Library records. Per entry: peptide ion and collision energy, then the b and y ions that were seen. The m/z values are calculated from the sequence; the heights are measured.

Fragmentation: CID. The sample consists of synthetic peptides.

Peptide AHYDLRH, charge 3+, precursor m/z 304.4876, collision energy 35
m/z 156.077: 11.0 [y1]; m/z 209.103: 5.0 [b2]; m/z 213.135: 100.0 [y3^2]; m/z 312.178: 2.0 [y2]; m/z 352.180: 10.0 [y5^2];
m/z 378.693: 7.0 [b6^2]; m/z 420.709: 4.0 [y6^2]; m/z 487.194: 30.0 [b4]

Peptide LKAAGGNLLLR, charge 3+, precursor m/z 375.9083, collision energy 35
m/z 157.115: 2.0 [b3^2]; m/z 175.119: 22.0 [y1]; m/z 201.147: 10.0 [y3^2]; m/z 242.186: 7.0 [b2]; m/z 257.689: 10.0 [y4^2];
m/z 288.203: 84.0 [y2]; m/z 306.677: 10.0 [b7^2]; m/z 313.223: 2.0 [b3]; m/z 314.711: 5.0 [y5^2]; m/z 343.221: 2.0 [y6^2];
m/z 363.219: 42.0 [b8^2]; m/z 384.261: 2.0 [b4]; m/z 401.287: 100.0 [y3]; m/z 407.251: 1.0 [y8^2]; m/z 419.761: 13.0 [b9^2];
m/z 441.282: 2.0 [b5]; m/z 442.769: 11.0 [y9^2]; m/z 476.303: 2.0 [b10^2]; m/z 498.303: 6.0 [b6]; m/z 506.817: 7.0 [y10^2];
m/z 514.371: 13.0 [y4]; m/z 612.346: 23.0 [b7]; m/z 725.430: 9.0 [b8]

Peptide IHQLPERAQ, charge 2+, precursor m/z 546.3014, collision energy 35
m/z 251.150: 53.0 [b2]; m/z 252.132: 5.0 [y4^2]; m/z 374.215: 3.0 [y3]; m/z 379.209: 36.0 [b3]; m/z 437.748: 3.0 [b7^2];
m/z 473.267: 18.0 [b8^2]; m/z 489.759: 56.0 [y8^2]; m/z 492.293: 34.0 [b4]; m/z 503.257: 4.0 [y4]; m/z 589.346: 3.0 [b5];
m/z 600.310: 71.0 [y5]; m/z 713.394: 45.0 [y6]; m/z 718.388: 2.0 [b6]; m/z 841.453: 100.0 [y7]; m/z 874.489: 1.0 [b7];
m/z 945.526: 11.0 [b8]

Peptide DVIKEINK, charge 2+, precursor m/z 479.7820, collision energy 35
m/z 147.113: 5.0 [y1]; m/z 215.103: 42.0 [b2]; m/z 261.156: 14.0 [y2]; m/z 316.192: 6.0 [y5^2]; m/z 328.187: 11.0 [b3];
m/z 372.734: 100.0 [y6^2]; m/z 374.240: 22.0 [y3]; m/z 406.729: 3.0 [b7^2]; m/z 422.269: 60.0 [y7^2]; m/z 456.282: 9.0 [b4];
m/z 503.282: 42.0 [y4]; m/z 585.324: 14.0 [b5]; m/z 631.377: 84.0 [y5]; m/z 698.408: 13.0 [b6]; m/z 744.461: 75.0 [y6];
m/z 812.451: 13.0 [b7]

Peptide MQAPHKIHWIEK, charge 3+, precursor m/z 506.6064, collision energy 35
m/z 260.106: 24.0 [b2]; m/z 276.155: 2.0 [y2]; m/z 331.143: 15.0 [b3]; m/z 347.179: 1.0 [b6^2]; m/z 356.692: 4.0 [y5^2];
m/z 389.239: 3.0 [y3]; m/z 403.721: 2.0 [b7^2]; m/z 413.235: 3.0 [y6^2]; m/z 472.250: 8.0 [b8^2]; m/z 477.282: 8.0 [y7^2];
m/z 545.811: 53.0 [y8^2]; m/z 565.255: 6.0 [b5]; m/z 575.319: 7.0 [y4]; m/z 594.338: 91.0 [y9^2]; m/z 621.832: 7.0 [b10^2];
m/z 629.856: 100.0 [y10^2]; m/z 686.353: 39.0 [b11^2]; m/z 693.886: 29.0 [y11^2]; m/z 712.378: 9.0 [y5]; m/z 825.462: 7.0 [y6];
m/z 953.557: 4.0 [y7]

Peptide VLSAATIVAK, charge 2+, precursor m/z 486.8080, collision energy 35
m/z 213.160: 29.0 [b2]; m/z 218.150: 1.0 [y2]; m/z 300.192: 5.0 [b3]; m/z 317.218: 3.0 [y3]; m/z 371.229: 8.0 [b4];
m/z 380.732: 2.0 [y8^2]; m/z 430.302: 3.0 [y4]; m/z 437.274: 3.0 [y9^2]; m/z 442.266: 4.0 [b5]; m/z 531.350: 6.0 [y5];
m/z 543.314: 2.0 [b6]; m/z 602.387: 11.0 [y6]; m/z 656.398: 1.0 [b7]; m/z 673.424: 9.0 [y7]; m/z 755.466: 1.0 [b8];
m/z 760.456: 100.0 [y8]; m/z 873.540: 2.0 [y9]

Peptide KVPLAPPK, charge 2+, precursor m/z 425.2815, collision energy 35
m/z 228.171: 15.0 [b2]; m/z 311.700: 16.0 [y6^2]; m/z 341.218: 7.0 [y3]; m/z 361.234: 3.0 [y7^2]; m/z 412.255: 2.0 [y4];
m/z 509.345: 4.0 [b5]; m/z 622.392: 100.0 [y6]; m/z 721.461: 17.0 [y7]